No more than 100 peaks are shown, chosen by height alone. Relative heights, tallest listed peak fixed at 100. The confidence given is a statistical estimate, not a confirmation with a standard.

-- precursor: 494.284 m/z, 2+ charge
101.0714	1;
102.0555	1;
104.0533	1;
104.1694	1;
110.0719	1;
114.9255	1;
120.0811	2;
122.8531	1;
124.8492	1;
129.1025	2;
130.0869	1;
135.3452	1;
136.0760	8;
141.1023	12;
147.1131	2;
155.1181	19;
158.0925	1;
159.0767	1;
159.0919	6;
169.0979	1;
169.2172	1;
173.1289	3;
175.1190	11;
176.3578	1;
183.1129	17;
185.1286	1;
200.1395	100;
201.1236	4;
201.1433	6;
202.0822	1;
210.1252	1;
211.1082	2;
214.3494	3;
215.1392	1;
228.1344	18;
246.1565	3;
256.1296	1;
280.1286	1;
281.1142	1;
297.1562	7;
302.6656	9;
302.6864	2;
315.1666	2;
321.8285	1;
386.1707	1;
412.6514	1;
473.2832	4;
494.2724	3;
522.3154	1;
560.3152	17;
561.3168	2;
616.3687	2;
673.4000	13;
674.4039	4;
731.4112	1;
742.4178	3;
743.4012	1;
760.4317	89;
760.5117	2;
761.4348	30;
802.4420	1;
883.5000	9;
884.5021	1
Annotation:
mz,ion
175.1190,y1
246.1565,y2
473.2832,y4
560.3152,y5
673.4000,y6
760.4317,y7
228.1344,b2
315.1666,b3
158.0925,y1-NH3
743.4012,y7-NH3
210.1252,b2-H2O
211.1082,b2-NH3
297.1562,b3-H2O
200.1395,a2
173.1289,internal-IS-CO
183.1129,internal-IS-H2O
185.1286,internal-IA
201.1236,internal-IS
202.0822,internal-SN
201.1433,a2 iso1
561.3168,y5 iso1
674.4039,y6 iso1
761.4348,y7 iso1
Sequence: NISISNIAR (confidence 0.99)
PTMs: none
Intensity explained: 76%
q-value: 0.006
Stretches of unproven order: N1-I2, N6-I7

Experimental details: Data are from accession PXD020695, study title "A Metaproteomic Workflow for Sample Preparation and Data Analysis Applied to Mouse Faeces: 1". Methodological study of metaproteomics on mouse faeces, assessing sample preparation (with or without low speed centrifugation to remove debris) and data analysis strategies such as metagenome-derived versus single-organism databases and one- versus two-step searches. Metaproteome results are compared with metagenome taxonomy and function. Conditions of this sample: organism: mouse gut metagenome; material: faeces. Proteolysis: trypsin. Peptides were fragmented with HCD and the spectra were recorded on Q Exactive HF.